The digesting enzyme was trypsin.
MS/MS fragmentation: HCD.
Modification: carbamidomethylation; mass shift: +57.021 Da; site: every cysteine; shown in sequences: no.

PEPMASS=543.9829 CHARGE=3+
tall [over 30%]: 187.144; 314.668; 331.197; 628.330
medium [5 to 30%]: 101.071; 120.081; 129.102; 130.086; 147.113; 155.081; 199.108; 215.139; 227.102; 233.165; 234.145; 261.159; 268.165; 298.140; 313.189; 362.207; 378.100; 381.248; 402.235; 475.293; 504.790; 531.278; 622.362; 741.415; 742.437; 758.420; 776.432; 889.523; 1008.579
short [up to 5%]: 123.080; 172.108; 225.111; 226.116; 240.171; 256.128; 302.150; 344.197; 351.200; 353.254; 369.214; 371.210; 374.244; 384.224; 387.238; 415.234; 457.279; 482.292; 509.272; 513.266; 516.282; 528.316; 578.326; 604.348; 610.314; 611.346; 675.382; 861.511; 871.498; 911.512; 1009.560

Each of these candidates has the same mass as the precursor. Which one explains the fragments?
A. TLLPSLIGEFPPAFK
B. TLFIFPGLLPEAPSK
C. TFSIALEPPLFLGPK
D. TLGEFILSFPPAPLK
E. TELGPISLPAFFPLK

Option B: TLFIFPGLLPEAPSK.

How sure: 99%
Matched peaks:
* 628.330 = y6
* 331.197 = y3
* 187.144 = a2
* 314.668 = y6(2+)
* 402.235 = y4
* 120.081 = imm F
* 215.139 = b2
* 362.207 = b3
* 233.165 = int(LF-28)
* 268.165 = int(PGL)
* 261.159 = int(LF)
* 298.140 = int(PEA)
* 475.293 = b4
* 741.415 = y7
* 776.432 = b7
* 147.113 = y1
* 531.278 = y5
* 227.102 = int(PE)
* 155.081 = int(PG)
* 1008.579 = y10
* 622.362 = b5
* 129.102 = y1-18
* 199.108 = int(PE-28)
* 234.145 = y2
* 889.523 = b8
* 130.086 = y1-17
* 313.189 = y3-18
* 504.790 = y10(2+)
* 758.420 = b7-18
* 381.248 = int(PGLL)
* 344.197 = b3-18
* 604.348 = b5-18
* 302.150 = int(FPG)
* 578.326 = y11(2+)
* 911.512 = y9
* 415.234 = int(IFPG)
* 513.266 = y5-18
* 371.210 = y7(2+)
* 610.314 = y6-18
* 457.279 = b4-18
* 256.128 = int(APS)
* 384.224 = y4-18
* 374.244 = int(LFI)
* 871.498 = b8-18